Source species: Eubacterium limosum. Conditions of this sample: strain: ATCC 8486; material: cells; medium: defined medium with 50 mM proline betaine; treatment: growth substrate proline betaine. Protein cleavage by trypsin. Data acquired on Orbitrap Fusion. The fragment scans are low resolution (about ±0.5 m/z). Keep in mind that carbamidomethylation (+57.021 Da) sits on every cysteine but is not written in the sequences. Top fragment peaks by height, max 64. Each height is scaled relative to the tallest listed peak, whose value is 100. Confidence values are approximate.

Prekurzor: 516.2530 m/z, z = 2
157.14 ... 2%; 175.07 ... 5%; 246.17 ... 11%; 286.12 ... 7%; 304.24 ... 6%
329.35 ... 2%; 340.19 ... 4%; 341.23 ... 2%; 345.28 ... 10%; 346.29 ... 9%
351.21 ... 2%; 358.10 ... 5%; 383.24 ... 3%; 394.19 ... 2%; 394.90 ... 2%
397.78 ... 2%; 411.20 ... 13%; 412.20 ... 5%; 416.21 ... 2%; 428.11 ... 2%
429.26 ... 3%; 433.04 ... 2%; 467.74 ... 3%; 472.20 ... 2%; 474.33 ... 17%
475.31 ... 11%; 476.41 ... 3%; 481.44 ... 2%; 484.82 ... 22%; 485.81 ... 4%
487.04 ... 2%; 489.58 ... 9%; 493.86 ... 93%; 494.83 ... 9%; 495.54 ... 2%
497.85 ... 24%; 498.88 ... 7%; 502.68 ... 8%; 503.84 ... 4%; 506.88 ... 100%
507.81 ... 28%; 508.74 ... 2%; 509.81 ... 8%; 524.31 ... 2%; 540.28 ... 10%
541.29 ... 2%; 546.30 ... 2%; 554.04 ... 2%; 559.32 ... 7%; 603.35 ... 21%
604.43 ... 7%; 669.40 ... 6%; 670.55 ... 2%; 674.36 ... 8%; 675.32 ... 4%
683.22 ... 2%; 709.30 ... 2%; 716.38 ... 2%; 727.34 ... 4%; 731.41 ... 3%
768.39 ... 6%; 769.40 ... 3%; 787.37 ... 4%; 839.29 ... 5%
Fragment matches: 175.07 -> y1, 246.17 -> y2, 340.19 -> b3-H2O, 345.28 -> y3, 358.10 -> b3, 411.20 -> b4-H2O, 412.20 -> b4-H2O 13C, 429.26 -> b4, 474.33 -> y4, 506.88 -> prec-H2O^2+, 540.28 -> b5-H2O, 541.29 -> b5-H2O 13C, 603.35 -> y5, 604.43 -> y5 13C, 669.40 -> b6-H2O, 670.55 -> b6-H2O 13C, 674.36 -> y6, 675.32 -> y6 13C, 768.39 -> b7-H2O, 787.37 -> y7
Possible sequences:
#1 EDLAEEVAR, 99%
Molecular formula: C42H70N12O18
Monoisotopic mass: 1030.4931 Da
Error: -1.6 ppm
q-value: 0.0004
Protein: Phenylalanine--tRNA ligase beta subunit (pheT, A0AAC9W4F7)
Protein positions: 467-475
Taxon: Eubacterium limosum